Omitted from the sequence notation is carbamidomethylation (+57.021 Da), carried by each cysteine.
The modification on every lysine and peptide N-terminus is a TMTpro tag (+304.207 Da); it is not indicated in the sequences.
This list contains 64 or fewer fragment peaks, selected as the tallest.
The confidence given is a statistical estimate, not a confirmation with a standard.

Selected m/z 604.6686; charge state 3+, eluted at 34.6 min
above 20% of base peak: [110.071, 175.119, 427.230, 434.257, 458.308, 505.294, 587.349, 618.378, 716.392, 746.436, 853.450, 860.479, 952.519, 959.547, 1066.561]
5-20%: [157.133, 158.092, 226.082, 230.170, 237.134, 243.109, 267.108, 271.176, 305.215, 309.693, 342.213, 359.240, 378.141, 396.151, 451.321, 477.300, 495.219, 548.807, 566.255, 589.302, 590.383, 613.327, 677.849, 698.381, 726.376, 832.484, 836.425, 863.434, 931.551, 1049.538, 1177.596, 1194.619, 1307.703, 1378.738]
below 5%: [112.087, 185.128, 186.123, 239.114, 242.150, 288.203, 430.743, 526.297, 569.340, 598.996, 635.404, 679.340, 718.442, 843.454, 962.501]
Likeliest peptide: EALQNVHEEVALR
Confidence: firm
Modified residues: only the fixed ones
Chemical formula: C72[13C]7H131N21[15N]2O25
Calculated mass: 1810.9862 Da
Error: -1.2 ppm
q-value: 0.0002
Taxon: Homo sapiens
Observed mass: 1810.984 Da
Fragment annotation: 175.119 y1, 288.203 y2, 359.240 y3, 458.308 y4, 587.349 y5, 716.392 y6, 853.450 y7, 427.230 y7^2+, 952.519 y8, 1066.561 y9, 1194.619 y10, 1307.703 y11, 1378.738 y12, 434.257 b1, 505.294 b2, 618.378 b3, 746.436 b4, 860.479 b5, 959.547 b6, 548.807 b7^2+, 613.327 b8^2+, 677.849 b9^2+, 158.092 y1-NH3, 271.176 y2-NH3, 342.213 y3-NH3, 569.340 y5-H2O, 698.381 y6-H2O, 836.425 y7-NH3, 1049.538 y9-NH3, 1177.596 y10-NH3, 589.302 y10-NH3^2+, 843.454 b5-NH3, 477.300 a2, 590.383 a3, 718.442 a4, 832.484 a5, 931.551 a6, 598.996 p-NH3^3+, 157.133 internal-AL-CO, 185.128 internal-AL, 237.134 internal-VH, 239.114 internal-HE-CO, 242.150 internal-LQ, 243.109 internal-QN, 267.108 internal-HE, 378.141 internal-HEE-H2O, 396.151 internal-HEE, 495.219 internal-VHEE, 110.071 imm(H), 112.087 imm(R-NH3), 305.215 whole tag

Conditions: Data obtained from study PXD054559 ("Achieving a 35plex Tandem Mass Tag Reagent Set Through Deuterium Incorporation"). Biological source: Homo sapiens. Experimental condition: material: cells. The protein sample was treated with trypsin for digestion. For these spectra the fragmentation method was HCD.